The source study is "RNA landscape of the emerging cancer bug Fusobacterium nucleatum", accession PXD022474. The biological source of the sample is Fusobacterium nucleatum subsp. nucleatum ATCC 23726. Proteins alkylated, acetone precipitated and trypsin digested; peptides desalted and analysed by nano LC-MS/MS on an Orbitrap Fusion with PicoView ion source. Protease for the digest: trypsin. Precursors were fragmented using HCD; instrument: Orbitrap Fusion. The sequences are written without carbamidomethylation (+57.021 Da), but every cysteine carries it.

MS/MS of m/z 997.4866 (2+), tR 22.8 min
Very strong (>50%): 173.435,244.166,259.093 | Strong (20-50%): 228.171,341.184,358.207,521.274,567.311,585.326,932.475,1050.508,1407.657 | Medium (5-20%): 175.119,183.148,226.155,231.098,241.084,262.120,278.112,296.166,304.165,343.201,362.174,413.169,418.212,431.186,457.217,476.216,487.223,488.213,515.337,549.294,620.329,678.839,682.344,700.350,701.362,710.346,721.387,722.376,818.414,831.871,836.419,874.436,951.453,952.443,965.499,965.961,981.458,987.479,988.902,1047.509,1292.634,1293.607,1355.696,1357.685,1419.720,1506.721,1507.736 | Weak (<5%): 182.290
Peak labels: 175.119 y1+ | 362.174 b3+ | 418.212 y3+ | 476.216 b4+ | 710.346 y12++ | 722.376 b13-H2O++ | 932.475 y8+ | 1047.509 y9+ | 1355.696 y12-CH4SO+
First choice: VDFNVPM[Oxidation]KDGKITDENR - good
Modifications: oxidation on M7; Calculated mass: 1992.9575 Da; Precursor error: +0.6 ppm; Bonds covered: 7 of 16; Source protein: Phosphoglycerate kinase (pgk, Q8RFN7); Protein positions: 19-35; Residues whose order the peaks leave open: V1-F3, P6-K8, G10-D14, E15-N16
Another precursor seems to contribute: EEVKVDNQVDDTVYNPK/2 at m/z 996.48, with 244.166 y2+ | 259.093 b2+ | 358.207 y3+ | 521.274 y4+ | 585.326 b5+ | 700.350 b6+ | 721.387 y6+ | 836.419 y7+ | 1050.508 y9+